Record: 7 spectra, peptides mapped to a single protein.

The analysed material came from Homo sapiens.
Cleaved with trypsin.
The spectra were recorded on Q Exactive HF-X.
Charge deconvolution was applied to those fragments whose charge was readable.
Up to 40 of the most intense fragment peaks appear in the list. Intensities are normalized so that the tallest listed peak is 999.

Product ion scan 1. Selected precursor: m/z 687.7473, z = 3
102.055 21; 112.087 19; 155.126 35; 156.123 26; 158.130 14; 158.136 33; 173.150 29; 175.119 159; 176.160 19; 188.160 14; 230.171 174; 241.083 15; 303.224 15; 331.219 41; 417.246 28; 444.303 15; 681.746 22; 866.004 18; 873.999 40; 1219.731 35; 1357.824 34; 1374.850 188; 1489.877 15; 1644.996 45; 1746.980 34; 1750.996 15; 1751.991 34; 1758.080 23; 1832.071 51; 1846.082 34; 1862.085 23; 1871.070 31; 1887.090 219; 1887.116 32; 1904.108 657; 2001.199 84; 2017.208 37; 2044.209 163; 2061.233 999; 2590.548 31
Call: [TMT6plex]-TIQDK[TMT6plex]NK[TMT6plex]EIER, very high
Matched peaks:
ion	m/z
prec	2061.233
y7	1374.850
intact tag	230.171
y1	175.119
b8	1644.996
b1	331.219
y7-NH3	1357.824
b10	1887.116
y3	417.246
b9	1758.080
prec-H2O+++	681.746
Imm-E	102.055
Imm-R-NH3	112.087
y8	1489.877
b2	444.303
a1	303.224

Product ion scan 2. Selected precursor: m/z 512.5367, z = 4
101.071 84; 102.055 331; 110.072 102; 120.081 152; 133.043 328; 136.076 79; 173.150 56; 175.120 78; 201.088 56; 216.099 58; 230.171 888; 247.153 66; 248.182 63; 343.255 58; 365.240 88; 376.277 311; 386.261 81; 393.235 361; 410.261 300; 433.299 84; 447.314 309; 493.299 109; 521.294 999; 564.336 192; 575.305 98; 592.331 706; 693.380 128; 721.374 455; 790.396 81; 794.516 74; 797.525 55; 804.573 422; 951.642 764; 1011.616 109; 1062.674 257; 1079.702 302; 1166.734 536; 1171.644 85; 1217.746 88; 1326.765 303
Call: [TMT6plex]-YQAEC[Carbamidomethyl]SQFK[TMT6plex]AK[TMT6plex], very high
Matched peaks:
ion	m/z
b2	521.294
intact tag	230.171
y4	951.642
b3	592.331
y6	1166.734
b4	721.374
y3	804.573
b1	393.235
Imm-E	102.055
Imm-C(cam)	133.043
y1	376.277
y2	447.314
y7	1326.765
y5	1079.702
y5-NH3	1062.674
a3	564.336
Imm-F	120.081
a4	693.380
a2	493.299
b3-NH3	575.305
a1	365.240
Imm-Q	101.071
Imm-Y	136.076
internal SQ	216.099
internal AE	201.088

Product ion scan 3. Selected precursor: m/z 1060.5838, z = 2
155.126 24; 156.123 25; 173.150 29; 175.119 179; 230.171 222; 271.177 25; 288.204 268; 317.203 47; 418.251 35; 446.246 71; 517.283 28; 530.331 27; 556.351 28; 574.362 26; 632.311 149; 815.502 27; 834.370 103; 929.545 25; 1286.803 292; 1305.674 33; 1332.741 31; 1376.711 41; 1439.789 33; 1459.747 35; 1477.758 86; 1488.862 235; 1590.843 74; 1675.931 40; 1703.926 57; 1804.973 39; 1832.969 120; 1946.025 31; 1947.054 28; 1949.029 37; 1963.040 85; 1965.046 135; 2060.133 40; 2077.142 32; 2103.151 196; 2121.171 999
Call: [TMT6plex]-SEADSDK[TMT6plex]NATILELR, very high
Matched peaks:
ion	m/z
y9	1286.803
y2	288.204
y11	1488.862
intact tag	230.171
y1	175.119
b4	632.311
b13	1832.969
b6	834.370
b10	1477.758
b11	1590.843
b2	446.246
b12	1703.926
b1	317.203
b9	1376.711
a12	1675.931
a13	1804.973
a2	418.251
b10-H2O	1459.747
b8	1305.674
b3	517.283
y7	815.502
y4	530.331
y8	929.545
y2-NH3	271.177

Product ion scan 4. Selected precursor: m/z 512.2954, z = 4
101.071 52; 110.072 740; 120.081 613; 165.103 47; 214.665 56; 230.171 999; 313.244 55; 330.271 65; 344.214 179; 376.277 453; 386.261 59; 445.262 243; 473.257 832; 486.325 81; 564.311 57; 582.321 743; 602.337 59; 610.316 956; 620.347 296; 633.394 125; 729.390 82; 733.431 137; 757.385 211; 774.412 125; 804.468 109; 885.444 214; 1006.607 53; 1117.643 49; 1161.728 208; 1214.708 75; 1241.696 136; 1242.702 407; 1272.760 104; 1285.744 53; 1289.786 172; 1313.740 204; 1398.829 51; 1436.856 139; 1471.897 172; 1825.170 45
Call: [TMT6plex]-NEHFQK[TMT6plex]AIEDK[TMT6plex], very high
Matched peaks:
ion	m/z
intact tag	230.171
b3	610.316
b2	473.257
a3	582.321
Imm-H	110.072
Imm-F	120.081
y1	376.277
b6	1242.702
y3	620.347
a2	445.262
b5	885.444
b4	757.385
y6	1161.728
b7	1313.740
b1	344.214
y7	1289.786
y8	1436.856
y4	733.431
internal FQK[TMT6plex]	633.394
y5	804.468
y7-NH3	1272.760
a4	729.390
internal QK[TMT6plex]	486.325
a6	1214.708
y3-H2O	602.337
a7	1285.744
Imm-Q	101.071

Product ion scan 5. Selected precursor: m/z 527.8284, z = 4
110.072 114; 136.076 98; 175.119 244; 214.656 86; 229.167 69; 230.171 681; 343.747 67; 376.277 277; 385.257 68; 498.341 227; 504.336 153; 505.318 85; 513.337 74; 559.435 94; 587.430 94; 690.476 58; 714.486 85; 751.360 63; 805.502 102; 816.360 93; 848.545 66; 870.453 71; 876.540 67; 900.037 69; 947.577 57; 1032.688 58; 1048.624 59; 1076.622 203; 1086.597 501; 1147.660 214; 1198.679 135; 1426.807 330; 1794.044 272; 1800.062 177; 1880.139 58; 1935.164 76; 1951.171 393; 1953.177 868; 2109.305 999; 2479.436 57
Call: [TMT6plex]-K[TMT6plex]MSAAEAVK[TMT6plex]EK[TMT6plex], very high
Matched peaks:
ion	m/z
intact tag	230.171
y1	376.277
b7	1147.660
b6	1076.622
b3	805.502
a1	559.435
b1	587.430
y2	505.318
b4	876.540
a4	848.545
a6	1048.624
a2	690.476
y5	1032.688
b5	947.577

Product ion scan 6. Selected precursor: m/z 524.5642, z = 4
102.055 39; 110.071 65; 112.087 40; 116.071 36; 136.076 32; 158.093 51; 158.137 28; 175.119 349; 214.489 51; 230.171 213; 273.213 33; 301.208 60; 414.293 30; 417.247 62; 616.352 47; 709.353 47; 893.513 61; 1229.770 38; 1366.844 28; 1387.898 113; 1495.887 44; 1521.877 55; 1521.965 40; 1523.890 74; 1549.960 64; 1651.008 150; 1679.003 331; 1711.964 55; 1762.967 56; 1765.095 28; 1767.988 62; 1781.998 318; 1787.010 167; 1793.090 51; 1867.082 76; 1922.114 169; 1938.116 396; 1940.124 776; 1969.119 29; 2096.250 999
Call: [TMT6plex]-AIK[TMT6plex]EK[TMT6plex]EYEIER, very high
Matched peaks:
ion	m/z
y1	175.119
b8	1679.003
intact tag	230.171
a8	1651.008
b7	1549.960
y3	417.247
b1	301.208
y1-NH3	158.093
y5	709.353
a7	1521.965
Imm-R-NH3	112.087
Imm-E	102.055
a1	273.213
Imm-Y	136.076
b2	414.293

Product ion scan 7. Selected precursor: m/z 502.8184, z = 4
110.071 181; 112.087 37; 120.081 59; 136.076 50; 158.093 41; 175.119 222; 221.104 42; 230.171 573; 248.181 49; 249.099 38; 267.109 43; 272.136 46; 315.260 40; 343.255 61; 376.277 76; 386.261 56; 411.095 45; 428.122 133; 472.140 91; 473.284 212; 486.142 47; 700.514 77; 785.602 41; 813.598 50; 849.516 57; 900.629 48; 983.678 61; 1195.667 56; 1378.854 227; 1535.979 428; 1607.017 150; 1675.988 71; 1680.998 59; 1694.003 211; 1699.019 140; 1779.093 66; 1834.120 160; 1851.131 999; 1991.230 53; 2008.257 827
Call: [TMT6plex]-LK[TMT6plex]ISYK[TMT6plex]DAINR, very high
Matched peaks:
ion	m/z
prec	2008.257
intact tag	230.171
b7	1535.979
y1	175.119
y4	473.284
b8	1607.017
b2	700.514
b1	343.255
y8	1195.667
Imm-Y	136.076
b3	813.598
b4	900.629
y2-NH3	272.136
a3	785.602
y1-NH3	158.093
a1	315.260
Imm-R-NH3	112.087

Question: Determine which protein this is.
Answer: Desmoplakin (DSP, P15924).